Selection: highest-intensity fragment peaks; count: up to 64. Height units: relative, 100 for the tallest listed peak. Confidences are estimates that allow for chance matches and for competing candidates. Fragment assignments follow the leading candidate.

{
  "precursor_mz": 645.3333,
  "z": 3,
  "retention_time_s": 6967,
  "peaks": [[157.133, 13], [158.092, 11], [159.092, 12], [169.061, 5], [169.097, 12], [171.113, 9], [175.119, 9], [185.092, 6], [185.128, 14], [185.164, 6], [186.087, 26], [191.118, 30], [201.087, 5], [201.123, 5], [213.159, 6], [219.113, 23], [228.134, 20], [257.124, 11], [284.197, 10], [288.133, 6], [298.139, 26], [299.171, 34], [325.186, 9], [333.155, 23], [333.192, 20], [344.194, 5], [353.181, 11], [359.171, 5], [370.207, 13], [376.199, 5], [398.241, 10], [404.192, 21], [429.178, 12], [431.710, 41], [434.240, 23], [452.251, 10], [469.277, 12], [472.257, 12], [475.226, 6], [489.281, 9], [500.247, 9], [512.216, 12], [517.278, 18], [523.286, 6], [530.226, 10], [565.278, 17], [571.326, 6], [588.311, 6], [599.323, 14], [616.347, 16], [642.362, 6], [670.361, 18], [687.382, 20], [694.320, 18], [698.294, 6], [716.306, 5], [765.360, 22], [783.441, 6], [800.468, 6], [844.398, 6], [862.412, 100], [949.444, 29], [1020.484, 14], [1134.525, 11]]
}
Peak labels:
  333.192 y(2) +WK
  434.240 y(3) +T
  565.278 y(4) +M
  694.320 y(5) +E
  765.360 y(6) +A
  862.412 y(7) +P
  431.710 y(7)^2
  949.444 y(8) +S
  475.226 y(8)^2
  1020.484 y(9) +A
  1134.525 y(10) +N
  219.113 b(2) +FA
  333.155 b(3) +N
  404.192 b(4) +A
  517.278 b(5) +L
  616.347 b(6) +V
  687.382 b(7) +A
  800.468 b(8) +L
  844.398 y(7)-18
  500.247 b(5)-17
  599.323 b(6)-17
  670.361 b(7)-17
  783.441 b(8)-17
  191.118 a(2)
  376.199 a(4)
  489.281 a(5)
  157.133 int. AL-28
  158.092 int. AN-28
  169.097 int. PA
  171.113 int. VA
  185.092 int. SP
  185.128 int. AL
  185.164 int. LV-28
  186.087 int. AN
  201.087 int. AE
  213.159 int. LV
  228.134 int. LN
  257.124 int. ANA
  284.197 int. ALV
  288.133 int. TW
  298.139 int. PAE
  299.171 int. NAL
  370.207 int. ANAL
  398.241 int. NALV
  429.178 int. PAEM
  530.226 int. PAEMT
  716.306 int. PAEMTW
  159.092 Imm-W
Best candidate: FANALVALNASPAEMTWK
Estimated probability: 99%
Modified residues: none; Molecular formula: C88H136N22O25S; Calculated monoisotopic mass: 1932.9768 Da; Share of listed intensity explained: 87%; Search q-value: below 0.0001; Source protein: L-threonine aldolase, low-specificity, putative (SPO3156, Q5LNP7); Location: 175-192; Neutral mass: 1932.978 Da; Stretches of unproven order: F1-A2, W17-K18

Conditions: The study covers Alteromonas macleodii and Ruegeria pomeroyi DSS-3. Recorded for this sample: strain: DSS-3; material: cells; medium: glucose + acetate. Enzyme used for proteolysis: trypsin. Recorded on Orbitrap Fusion.